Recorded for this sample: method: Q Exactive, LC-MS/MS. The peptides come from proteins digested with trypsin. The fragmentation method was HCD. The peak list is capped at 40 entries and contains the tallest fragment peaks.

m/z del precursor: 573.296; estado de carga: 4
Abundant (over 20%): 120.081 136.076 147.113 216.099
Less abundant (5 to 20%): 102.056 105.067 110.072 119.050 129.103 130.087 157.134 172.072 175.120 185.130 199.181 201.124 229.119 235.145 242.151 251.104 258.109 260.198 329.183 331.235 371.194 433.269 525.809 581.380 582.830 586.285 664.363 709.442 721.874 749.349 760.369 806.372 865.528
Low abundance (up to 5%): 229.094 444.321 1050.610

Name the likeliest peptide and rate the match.
SQIQEYVDYNGGAGVQHIALK (confidence 99%)

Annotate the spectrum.
102.056: imm(E)
110.072: imm(H)
129.103: y1-H2O
130.087: y1-NH3
136.076: imm(Y)
147.113: y1
157.134: int(IA-CO)
172.072: int(NG)
185.130: int(IA)
216.099: b2
229.094: int(NGG)
242.151: int(QI)
258.109: int(QE)
260.198: y2
329.183: b3
331.235: y3
371.194: int(IQE)
433.269: y8 2+
444.321: y4
525.809: y11 2+
581.380: y5
582.830: y12 2+
586.285: b5
664.363: y13 2+
709.442: y6
721.874: y14 2+
749.349: b6
865.528: y8
1050.610: y11

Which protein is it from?
4-hydroxyphenylpyruvate dioxygenase (HPD, P32754), residues 250 to 270.

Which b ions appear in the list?
b2, b3, b5 and b6.

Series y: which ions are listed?
y1, y2, y3, y4, y5, y6, y8, y11, y12, y13 and y14.